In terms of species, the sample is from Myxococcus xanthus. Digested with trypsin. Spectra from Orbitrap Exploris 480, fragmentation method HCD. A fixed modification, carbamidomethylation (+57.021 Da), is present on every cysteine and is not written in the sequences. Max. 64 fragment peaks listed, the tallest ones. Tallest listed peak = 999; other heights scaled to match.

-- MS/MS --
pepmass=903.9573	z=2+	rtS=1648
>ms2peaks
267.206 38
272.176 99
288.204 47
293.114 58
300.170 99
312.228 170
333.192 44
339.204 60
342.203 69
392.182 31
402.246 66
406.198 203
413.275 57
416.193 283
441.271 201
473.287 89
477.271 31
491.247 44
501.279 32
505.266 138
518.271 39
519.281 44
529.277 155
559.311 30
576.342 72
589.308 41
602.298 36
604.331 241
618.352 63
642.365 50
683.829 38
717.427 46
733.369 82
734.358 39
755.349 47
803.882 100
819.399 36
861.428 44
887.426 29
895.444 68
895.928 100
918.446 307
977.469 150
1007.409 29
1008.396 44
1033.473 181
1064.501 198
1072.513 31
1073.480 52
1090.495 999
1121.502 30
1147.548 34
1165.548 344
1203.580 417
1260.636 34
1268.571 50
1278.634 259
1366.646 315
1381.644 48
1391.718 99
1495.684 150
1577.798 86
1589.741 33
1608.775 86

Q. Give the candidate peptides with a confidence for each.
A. VVLEYIGDGQEMANLR
Est. probability: 99%

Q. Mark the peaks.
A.
ion	m/z
y10	1090.495
b11	1203.580
y12	1366.646
y8	918.446
b5	604.331
int LEY	406.198
b4	441.271
y9	1033.473
b3	312.228
y13	1495.684
int VLEY	505.266
y4	473.287
y14	1608.775
y6	733.369
a5	576.342
int VLE	342.203
prec-NH3^2	895.444
y3	402.246
int EY	293.114
a4	413.275
y10-NH3	1073.480
y2	288.204
b6	717.427
y7	861.428
int LEYI	519.281
y12^2	683.829
y11^2	602.298

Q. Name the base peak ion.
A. The peak at m/z 1090.495 is y10: the last 10 residues (GDGQEMANLR), charge 1+.

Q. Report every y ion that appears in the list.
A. y2, y3, y4, y6, y7, y8, y9, y10, y11, y12, y13 and y14.

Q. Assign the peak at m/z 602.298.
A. m/z 602.298 corresponds to y11^2, i.e. the last 11 residues (IGDGQEMANLR), charge 2+.

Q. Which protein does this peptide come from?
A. Glycosyl transferase family 1 (BHS09_37230, A0AAE6G7G7), residues 272 to 287 (other genes whose proteins hold it: 1).